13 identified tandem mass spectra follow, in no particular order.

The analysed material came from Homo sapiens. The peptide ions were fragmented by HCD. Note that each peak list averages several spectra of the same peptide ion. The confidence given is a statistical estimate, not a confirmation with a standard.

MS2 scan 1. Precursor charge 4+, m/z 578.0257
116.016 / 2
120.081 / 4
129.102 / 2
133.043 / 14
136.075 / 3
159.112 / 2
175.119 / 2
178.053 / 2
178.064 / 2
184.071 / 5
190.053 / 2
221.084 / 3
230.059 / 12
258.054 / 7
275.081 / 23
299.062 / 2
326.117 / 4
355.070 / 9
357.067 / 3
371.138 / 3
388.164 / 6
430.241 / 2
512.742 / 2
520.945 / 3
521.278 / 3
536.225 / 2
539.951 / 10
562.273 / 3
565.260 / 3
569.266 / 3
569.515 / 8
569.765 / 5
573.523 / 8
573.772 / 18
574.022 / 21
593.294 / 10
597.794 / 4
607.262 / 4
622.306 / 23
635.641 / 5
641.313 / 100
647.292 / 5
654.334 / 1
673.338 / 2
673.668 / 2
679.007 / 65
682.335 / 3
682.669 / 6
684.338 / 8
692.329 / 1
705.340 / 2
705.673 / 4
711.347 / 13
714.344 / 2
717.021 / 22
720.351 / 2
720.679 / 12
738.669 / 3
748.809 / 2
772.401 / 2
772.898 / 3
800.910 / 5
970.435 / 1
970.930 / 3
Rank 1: C[Carbamidomethyl]NLGSC[Carbamidomethyl]GPRIAVGGFRAGSC[Carbamidomethyl]GR
Posterior probability: 99%
Peak assignments:
120.081: F immonium
133.043: a(1)
175.119: y(1)
258.054: b(2)-NH3
275.081: b(2)
371.138: b(3)-NH3
388.164: b(3)
512.742: y(10)^2+
520.945: y(15)^3+
521.278: y(15)^3+ isotope
536.225: y(5)
539.951: y(16)^3+
562.273: y(11)^2+
573.523: p-H2O^4+
573.772: p-NH3^4+
574.022: p-NH3^4+ isotope
593.294: y(17)^3+
597.794: y(12)^2+
607.262: y(6)
622.306: y(18)^3+
641.313: y(19)^3+
654.334: y(13)^2+
679.007: y(20)^3+
717.021: y(21)^3+
772.401: y(15)-NH3^2+
772.898: y(15)-NH3^2+ isotope
800.910: y(16)-NH3^2+

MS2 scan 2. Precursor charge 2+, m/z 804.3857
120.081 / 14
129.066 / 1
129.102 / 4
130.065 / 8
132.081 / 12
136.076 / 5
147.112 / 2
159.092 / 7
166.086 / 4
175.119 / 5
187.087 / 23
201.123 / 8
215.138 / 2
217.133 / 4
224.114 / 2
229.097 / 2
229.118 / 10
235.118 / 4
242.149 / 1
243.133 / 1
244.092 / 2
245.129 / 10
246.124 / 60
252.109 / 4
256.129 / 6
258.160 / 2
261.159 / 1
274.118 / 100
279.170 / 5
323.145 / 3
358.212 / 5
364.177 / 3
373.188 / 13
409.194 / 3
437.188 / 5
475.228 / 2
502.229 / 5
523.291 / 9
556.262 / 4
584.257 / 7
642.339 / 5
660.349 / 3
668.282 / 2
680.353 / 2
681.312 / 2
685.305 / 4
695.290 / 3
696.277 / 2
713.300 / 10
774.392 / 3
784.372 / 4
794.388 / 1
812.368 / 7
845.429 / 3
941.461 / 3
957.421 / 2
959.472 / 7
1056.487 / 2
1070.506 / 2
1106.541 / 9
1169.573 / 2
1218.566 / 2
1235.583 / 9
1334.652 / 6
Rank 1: SWVEFNANHPFLF
Posterior probability: 99%
Peak assignments:
120.081: F immonium
159.092: W immonium
166.086: y(1)
201.123: int(VE-CO)
217.133: int(PF-CO)
224.114: int(NH-CO)
229.118: int(VE)
235.118: int(HP)
245.129: int(PF)
246.124: a(2)
252.109: int(NH)
261.159: y(2)-H2O
274.118: b(2)
279.170: y(2)
323.145: int(ANH)
358.212: int(PFL)
373.188: b(3)
437.188: int(NANH)
502.229: b(4)
523.291: y(4)
660.349: y(5)
774.392: y(6)
845.429: y(7)
959.472: y(8)
1106.541: y(9)
1218.566: y(10)-NH3
1235.583: y(10)
1334.652: y(11)

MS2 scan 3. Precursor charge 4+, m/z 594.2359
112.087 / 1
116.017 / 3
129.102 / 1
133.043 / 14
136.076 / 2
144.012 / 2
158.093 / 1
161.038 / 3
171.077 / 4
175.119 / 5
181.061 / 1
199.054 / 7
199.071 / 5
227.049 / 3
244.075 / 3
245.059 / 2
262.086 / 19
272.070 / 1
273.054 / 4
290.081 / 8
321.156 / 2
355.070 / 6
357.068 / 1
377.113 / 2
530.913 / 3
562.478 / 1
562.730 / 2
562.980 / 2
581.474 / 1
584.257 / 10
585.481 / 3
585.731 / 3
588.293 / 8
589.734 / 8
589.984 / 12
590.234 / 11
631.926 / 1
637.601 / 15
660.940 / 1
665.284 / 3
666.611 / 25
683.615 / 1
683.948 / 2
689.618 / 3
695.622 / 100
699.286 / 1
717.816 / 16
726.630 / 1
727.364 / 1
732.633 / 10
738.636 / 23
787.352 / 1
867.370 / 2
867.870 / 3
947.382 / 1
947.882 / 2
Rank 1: C[Carbamidomethyl]ESSC[Carbamidomethyl]C[Carbamidomethyl]RPC[Carbamidomethyl]C[Carbamidomethyl]C[Carbamidomethyl]LRPVC[Carbamidomethyl]GR
Posterior probability: 99%
Peak assignments:
112.087: R-NH3 immonium
133.043: a(1)
158.093: y(1)-NH3
175.119: y(1)
262.086: a(2)
272.070: b(2)-H2O
290.081: b(2)
377.113: b(3)
530.913: y(12)^3+
584.257: y(13)^3+
588.293: y(5)
589.734: p-H2O^4+
589.984: p-NH3^4+
590.234: p-NH3^4+ isotope
637.601: y(14)^3+
666.611: y(15)^3+
695.622: y(16)^3+
717.816: y(11)^2+
727.364: y(6)-NH3
738.636: y(17)^3+
787.352: y(12)-NH3^2+
867.370: y(13)-NH3^2+
867.870: y(13)-NH3^2+ isotope
947.382: y(14)-NH3^2+
947.882: y(14)-NH3^2+ isotope

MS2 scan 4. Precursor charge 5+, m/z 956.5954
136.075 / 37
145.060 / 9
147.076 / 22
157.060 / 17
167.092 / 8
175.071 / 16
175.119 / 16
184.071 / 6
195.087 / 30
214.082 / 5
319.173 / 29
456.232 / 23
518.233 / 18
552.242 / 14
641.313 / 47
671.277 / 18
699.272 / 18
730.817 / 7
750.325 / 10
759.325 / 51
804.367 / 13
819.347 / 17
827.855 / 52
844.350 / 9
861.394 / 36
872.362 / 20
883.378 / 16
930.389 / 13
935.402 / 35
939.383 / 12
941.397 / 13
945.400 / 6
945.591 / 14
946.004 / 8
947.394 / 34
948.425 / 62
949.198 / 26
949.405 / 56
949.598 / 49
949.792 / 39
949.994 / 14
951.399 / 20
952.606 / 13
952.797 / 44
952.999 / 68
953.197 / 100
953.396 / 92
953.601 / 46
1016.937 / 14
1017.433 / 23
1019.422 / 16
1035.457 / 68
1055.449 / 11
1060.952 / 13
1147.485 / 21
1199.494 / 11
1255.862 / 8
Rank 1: STSGQHGSGSGESSGFGHHESSSWQSSSYSQHGSGSGHSSGYGQHGSR
Posterior probability: 90%
Peak assignments:
136.075: Y immonium
145.060: int(SG)
147.076: int(SS-CO)
157.060: int(SS-H2O)
167.092: int(HG-CO)
175.071: int(SS)
175.119: y(1)
195.087: int(HG)
319.173: y(3)
456.232: y(4)
518.233: y(10)^2+
552.242: y(17)^3+
641.313: y(6)
730.817: y(15)^2+
750.325: y(16)-H2O^2+
759.325: y(16)^2+
804.367: y(7)
819.347: y(17)-NH3^2+
827.855: y(17)^2+
861.394: y(8)
883.378: y(18)-NH3^2+
935.402: y(19)^2+
948.425: y(9)
952.999: p-H2O^5+
953.197: p-NH3^5+
953.396: p-NH3^5+ isotope
953.601: p-NH3^5+ 2nd isotope
1016.937: y(20)^2+
1017.433: y(20)^2+ isotope
1035.457: y(10)
1147.485: y(23)^2+

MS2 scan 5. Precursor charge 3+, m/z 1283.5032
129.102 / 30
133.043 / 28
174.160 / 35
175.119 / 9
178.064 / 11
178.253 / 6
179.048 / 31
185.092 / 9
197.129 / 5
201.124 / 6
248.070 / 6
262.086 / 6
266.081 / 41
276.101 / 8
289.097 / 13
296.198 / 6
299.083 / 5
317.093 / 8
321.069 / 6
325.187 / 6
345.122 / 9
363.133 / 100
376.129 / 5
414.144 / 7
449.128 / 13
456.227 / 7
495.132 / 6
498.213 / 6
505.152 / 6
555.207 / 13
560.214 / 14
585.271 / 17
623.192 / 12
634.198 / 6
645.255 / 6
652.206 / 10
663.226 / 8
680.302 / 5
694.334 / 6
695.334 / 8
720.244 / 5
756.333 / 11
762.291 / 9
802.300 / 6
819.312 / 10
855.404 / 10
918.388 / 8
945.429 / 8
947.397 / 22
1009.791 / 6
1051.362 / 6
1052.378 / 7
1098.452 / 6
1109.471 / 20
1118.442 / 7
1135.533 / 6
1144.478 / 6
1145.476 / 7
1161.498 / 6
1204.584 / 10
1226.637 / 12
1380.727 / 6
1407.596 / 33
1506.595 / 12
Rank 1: SSC[Carbamidomethyl]C[Carbamidomethyl]QPVVC[Carbamidomethyl]EPSC[Carbamidomethyl]C[Carbamidomethyl]SAVC[Carbamidomethyl]TLPSSC[Carbamidomethyl]QPVVC[Carbamidomethyl]EPSC[Carbamidomethyl]
Posterior probability: 90%
Peak assignments:
133.043: C(cam) immonium
179.048: y(1)
248.070: y(2)-H2O
266.081: y(2)
296.198: int(PVV)
317.093: b(3)-H2O
325.187: int(QPV)
345.122: y(3)-H2O
363.133: y(3)
376.129: int(SC[Carbamidomethyl]Q)
449.128: int(C[Carbamidomethyl]C[Carbamidomethyl]Q)
456.227: int(PVVC[Carbamidomethyl])
495.132: b(4)
505.152: int(PSC[Carbamidomethyl]C[Carbamidomethyl])
560.214: int(PSSC[Carbamidomethyl]Q)
585.271: int(PVVC[Carbamidomethyl]E)
623.192: b(5)
634.198: y(5)-H2O
652.206: y(5)
663.226: int(PSC[Carbamidomethyl]C[Carbamidomethyl]SA)
720.244: b(6)
819.312: b(7)
918.388: b(8)
947.397: y(8)
1506.595: y(13)

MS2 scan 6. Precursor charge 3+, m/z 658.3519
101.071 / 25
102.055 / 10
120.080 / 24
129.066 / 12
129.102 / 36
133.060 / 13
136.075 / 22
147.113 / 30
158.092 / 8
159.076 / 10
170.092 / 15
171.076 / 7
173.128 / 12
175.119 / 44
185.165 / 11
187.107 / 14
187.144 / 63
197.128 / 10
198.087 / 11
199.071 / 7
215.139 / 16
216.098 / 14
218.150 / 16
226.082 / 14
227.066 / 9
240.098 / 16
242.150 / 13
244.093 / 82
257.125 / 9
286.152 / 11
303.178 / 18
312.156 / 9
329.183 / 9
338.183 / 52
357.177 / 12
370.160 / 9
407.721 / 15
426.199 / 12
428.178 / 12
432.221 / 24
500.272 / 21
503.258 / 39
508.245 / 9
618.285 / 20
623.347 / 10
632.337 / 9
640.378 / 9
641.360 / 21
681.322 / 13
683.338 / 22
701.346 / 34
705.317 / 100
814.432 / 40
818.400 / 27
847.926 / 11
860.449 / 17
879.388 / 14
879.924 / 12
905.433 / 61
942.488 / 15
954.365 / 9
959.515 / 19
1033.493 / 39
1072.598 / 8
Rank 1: KKQISNLQQSISDAEQR
Posterior probability: 99%
Peak assignments:
101.071: Q immonium
102.055: E immonium
129.102: b(2)^2+
158.092: y(1)-NH3
175.119: y(1)
286.152: y(2)-NH3
303.178: y(2)
329.183: int(QIS)
432.221: y(3)
503.258: y(4)
508.245: y(9)-H2O^2+
618.285: y(5)
705.317: y(6)
818.400: y(7)
905.433: y(8)
1033.493: y(9)

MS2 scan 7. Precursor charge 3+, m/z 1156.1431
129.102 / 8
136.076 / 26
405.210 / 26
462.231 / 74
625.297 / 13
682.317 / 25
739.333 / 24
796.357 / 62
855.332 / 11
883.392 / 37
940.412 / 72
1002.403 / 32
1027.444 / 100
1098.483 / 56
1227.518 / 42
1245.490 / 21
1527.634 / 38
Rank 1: SRGGSGGSHGGGSGFGGESGGSYGGGEEASGSGGGYGGGSGK
Posterior probability: 90%
Peak assignments:
129.102: y(1)-H2O
136.076: Y immonium
405.210: y(5)
462.231: y(6)
625.297: y(7)
682.317: y(8)
739.333: y(9)
796.357: y(10)
883.392: y(11)
940.412: y(12)
1027.444: y(13)
1227.518: y(15)
1527.634: y(19)

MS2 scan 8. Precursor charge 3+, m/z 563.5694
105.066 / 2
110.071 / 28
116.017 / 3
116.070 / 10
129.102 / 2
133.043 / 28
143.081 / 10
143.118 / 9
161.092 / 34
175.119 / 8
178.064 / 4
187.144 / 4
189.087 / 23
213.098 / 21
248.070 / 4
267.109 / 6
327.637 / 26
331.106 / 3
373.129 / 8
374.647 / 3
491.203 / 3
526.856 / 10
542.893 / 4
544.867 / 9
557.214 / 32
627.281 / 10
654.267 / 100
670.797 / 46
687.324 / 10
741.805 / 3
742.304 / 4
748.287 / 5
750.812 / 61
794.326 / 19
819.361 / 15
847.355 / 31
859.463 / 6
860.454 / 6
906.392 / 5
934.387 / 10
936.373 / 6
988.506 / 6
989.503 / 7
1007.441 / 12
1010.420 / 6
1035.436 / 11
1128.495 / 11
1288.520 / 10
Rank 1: TSC[Carbamidomethyl]SSRPC[Carbamidomethyl]VPPSC[Carbamidomethyl]HG
Posterior probability: 99%
Peak assignments:
110.071: H immonium
133.043: C(cam) immonium
161.092: a(2)
189.087: b(2)
213.098: y(2)
248.070: int(SC[Carbamidomethyl])
327.637: y(6)^2+
331.106: b(3)-H2O
373.129: y(3)
491.203: int(C[Carbamidomethyl]SSR)
557.214: y(5)
627.281: y(11)^2+
654.267: y(6)
670.797: y(12)^2+
741.805: y(13)-H2O^2+
742.304: y(13)-NH3^2+
750.812: y(13)^2+
794.326: y(14)^2+
936.373: b(8)
1007.441: a(9)
1010.420: y(9)
1035.436: b(9)

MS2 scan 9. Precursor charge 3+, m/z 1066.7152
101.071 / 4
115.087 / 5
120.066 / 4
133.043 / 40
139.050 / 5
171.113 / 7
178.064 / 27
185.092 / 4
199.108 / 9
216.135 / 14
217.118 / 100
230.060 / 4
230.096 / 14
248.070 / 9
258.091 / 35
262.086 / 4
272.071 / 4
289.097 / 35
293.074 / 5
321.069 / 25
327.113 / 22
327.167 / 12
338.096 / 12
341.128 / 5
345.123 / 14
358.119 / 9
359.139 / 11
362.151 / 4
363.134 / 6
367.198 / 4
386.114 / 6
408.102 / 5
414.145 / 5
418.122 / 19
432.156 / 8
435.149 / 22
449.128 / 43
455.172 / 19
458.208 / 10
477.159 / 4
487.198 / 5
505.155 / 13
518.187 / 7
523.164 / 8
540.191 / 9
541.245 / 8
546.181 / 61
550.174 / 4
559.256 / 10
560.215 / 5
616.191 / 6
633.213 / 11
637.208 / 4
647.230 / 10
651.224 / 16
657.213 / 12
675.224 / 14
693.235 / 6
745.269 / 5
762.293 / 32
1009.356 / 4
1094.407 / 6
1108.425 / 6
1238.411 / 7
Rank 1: TTC[Carbamidomethyl]C[Carbamidomethyl]QPTC[Carbamidomethyl]VTSC[Carbamidomethyl]C[Carbamidomethyl]QPSC[Carbamidomethyl]C[Carbamidomethyl]STPC[Carbamidomethyl]C[Carbamidomethyl]QPT
Posterior probability: 90%
Peak assignments:
101.071: Q immonium
120.066: y(1)
133.043: C(cam) immonium
185.092: b(2)-H2O
199.108: y(2)-H2O
217.118: y(2)
327.167: y(3)-H2O
341.128: int(PTC[Carbamidomethyl]-H2O)
345.123: b(3)-H2O
359.139: int(PTC[Carbamidomethyl])
363.134: b(3)
408.102: int(SC[Carbamidomethyl]C[Carbamidomethyl])
418.122: int(PC[Carbamidomethyl]C[Carbamidomethyl])
449.128: int(C[Carbamidomethyl]C[Carbamidomethyl]Q)
458.208: int(PTC[Carbamidomethyl]V)
487.198: y(4)-H2O
505.155: b(4)-H2O
523.164: b(4)
546.181: int(C[Carbamidomethyl]C[Carbamidomethyl]QP)
550.174: int(TC[Carbamidomethyl]C[Carbamidomethyl]Q)
559.256: int(PTC[Carbamidomethyl]VT)
633.213: b(5)-H2O
647.230: y(5)-H2O
651.224: b(5)
693.235: int(PSC[Carbamidomethyl]C[Carbamidomethyl]ST)
745.269: y(6)-NH3
762.293: y(6)
1009.356: b(8)
1108.425: b(9)

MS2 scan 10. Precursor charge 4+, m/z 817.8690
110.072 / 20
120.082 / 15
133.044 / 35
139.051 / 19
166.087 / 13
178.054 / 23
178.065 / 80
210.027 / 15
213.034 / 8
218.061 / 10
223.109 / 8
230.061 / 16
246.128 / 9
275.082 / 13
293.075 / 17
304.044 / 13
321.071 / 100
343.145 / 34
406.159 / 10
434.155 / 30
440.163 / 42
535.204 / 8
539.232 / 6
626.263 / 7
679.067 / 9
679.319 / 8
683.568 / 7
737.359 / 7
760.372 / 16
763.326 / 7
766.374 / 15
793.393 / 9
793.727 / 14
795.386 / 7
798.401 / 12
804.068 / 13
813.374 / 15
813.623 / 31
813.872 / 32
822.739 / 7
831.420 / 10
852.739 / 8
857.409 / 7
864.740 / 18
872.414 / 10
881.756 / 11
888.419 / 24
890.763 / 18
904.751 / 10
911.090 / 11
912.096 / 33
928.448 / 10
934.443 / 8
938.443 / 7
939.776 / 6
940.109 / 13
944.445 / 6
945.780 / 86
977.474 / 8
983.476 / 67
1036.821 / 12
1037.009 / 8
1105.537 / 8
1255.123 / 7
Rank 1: C[Carbamidomethyl]C[Carbamidomethyl]ITAAPYRGISC[Carbamidomethyl]YRGLTGGFGSHSVC[Carbamidomethyl]GGF
Posterior probability: 90%
Peak assignments:
110.072: H immonium
120.082: F immonium
133.044: a(1)
166.087: y(1)
218.061: int(C[Carbamidomethyl]G)
223.109: y(2)
275.082: int(C[Carbamidomethyl]GG)
293.075: a(2)
321.071: b(2)
406.159: a(3)
434.155: b(3)
440.163: y(4)
535.204: b(4)
539.232: y(5)
626.263: y(6)
763.326: y(7)
813.374: p-H2O^4+
813.623: p-NH3^4+
813.872: p-NH3^4+ isotope
864.740: y(24)^3+
888.419: y(25)^3+
912.096: y(26)^3+
945.780: y(27)^3+
983.476: y(28)^3+
1036.821: y(29)^3+

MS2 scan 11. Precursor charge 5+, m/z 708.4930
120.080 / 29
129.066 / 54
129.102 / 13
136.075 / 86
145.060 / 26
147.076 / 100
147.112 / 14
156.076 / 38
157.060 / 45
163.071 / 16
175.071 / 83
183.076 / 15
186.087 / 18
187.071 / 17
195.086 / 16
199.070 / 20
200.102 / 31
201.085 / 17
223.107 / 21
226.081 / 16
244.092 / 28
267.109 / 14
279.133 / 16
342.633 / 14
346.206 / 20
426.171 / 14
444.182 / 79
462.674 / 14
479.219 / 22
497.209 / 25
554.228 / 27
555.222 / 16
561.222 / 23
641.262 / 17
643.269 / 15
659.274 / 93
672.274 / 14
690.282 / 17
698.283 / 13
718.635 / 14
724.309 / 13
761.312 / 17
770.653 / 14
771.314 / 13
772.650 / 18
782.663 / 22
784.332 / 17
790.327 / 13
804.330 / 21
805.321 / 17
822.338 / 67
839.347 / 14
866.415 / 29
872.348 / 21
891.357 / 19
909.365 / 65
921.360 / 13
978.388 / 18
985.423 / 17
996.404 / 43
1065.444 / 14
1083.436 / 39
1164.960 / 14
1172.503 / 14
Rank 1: SSSSGQHGSGLGESSGFGHHESSSGQSSSYSQHGSGS
Posterior probability: 90%
Peak assignments:
120.080: F immonium
136.075: Y immonium
145.060: y(2)-H2O
147.076: a(2)
157.060: b(2)-H2O
163.071: y(2)
175.071: b(2)
186.087: int(GQ)
187.071: int(GE)
195.086: int(HG)
244.092: b(3)-H2O
267.109: int(HE)
426.171: y(5)-H2O
444.182: y(5)
479.219: int(FGHH)
554.228: y(6)-H2O
555.222: y(6)-NH3
641.262: y(7)-H2O
659.274: y(7)
804.330: y(8)-H2O
805.321: y(8)-NH3
822.338: y(8)
872.348: b(10)
891.357: y(9)-H2O
909.365: y(9)
978.388: y(10)-H2O
985.423: b(11)
996.404: y(10)
1083.436: y(11)

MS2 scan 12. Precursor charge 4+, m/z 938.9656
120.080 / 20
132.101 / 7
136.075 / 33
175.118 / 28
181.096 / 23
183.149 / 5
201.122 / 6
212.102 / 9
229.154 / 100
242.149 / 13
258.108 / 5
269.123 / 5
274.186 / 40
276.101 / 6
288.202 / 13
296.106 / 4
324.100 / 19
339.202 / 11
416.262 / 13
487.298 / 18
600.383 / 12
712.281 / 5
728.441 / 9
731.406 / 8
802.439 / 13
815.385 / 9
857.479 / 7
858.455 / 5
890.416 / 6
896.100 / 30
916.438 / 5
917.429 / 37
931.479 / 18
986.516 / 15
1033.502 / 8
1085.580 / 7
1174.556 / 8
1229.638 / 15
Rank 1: NSLEETKGRYC[Carbamidomethyl]MQLAQIQEMIGSVEEQLAQLR
Posterior probability: 90%
Peak assignments:
136.075: Y immonium
175.118: y(1)
288.202: y(2)
416.262: y(3)
487.298: y(4)
600.383: y(5)
728.441: y(6)
857.479: y(7)
986.516: y(8)
1085.580: y(9)
1229.638: y(11)

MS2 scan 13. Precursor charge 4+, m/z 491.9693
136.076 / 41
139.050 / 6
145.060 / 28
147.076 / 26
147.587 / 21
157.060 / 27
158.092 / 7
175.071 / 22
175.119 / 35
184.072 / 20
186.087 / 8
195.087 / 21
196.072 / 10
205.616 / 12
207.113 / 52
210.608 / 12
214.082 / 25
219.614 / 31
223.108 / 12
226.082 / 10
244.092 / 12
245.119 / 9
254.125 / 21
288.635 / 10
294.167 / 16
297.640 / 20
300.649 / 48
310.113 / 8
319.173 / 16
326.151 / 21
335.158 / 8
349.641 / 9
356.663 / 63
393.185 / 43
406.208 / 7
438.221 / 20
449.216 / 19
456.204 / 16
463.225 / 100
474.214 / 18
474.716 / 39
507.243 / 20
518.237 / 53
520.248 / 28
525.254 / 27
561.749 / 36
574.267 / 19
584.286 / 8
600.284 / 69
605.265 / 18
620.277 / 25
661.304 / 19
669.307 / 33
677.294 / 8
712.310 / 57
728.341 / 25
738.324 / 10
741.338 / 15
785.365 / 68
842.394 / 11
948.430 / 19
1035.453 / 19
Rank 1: RHGSSSGSSSSYGQHGSGSR
Posterior probability: 99%
Peak assignments:
136.076: Y immonium
145.060: int(GS)
147.076: int(SS-CO)
147.587: b(2)^2+
157.060: int(SS-H2O)
158.092: y(1)-NH3
175.071: int(SS)
175.119: y(1)
186.087: int(GQ)
195.087: int(HG)
210.608: b(4)-H2O^2+
219.614: b(4)^2+
223.108: y(5)-H2O^2+
254.125: b(5)-H2O^2+
294.167: b(2)
297.640: b(6)-H2O^2+
300.649: y(6)^2+
319.173: y(3)
326.151: b(7)-H2O^2+
335.158: b(7)^2+
393.185: y(8)^2+
406.208: y(4)
438.221: b(4)
463.225: y(5)
474.716: y(9)^2+
507.243: b(5)-H2O
518.237: y(10)^2+
525.254: b(5)
561.749: y(11)^2+
600.284: y(6)
605.265: y(12)^2+
669.307: b(7)
677.294: y(14)^2+
728.341: y(7)
738.324: b(8)-H2O
785.365: y(8)
948.430: y(9)
1035.453: y(10)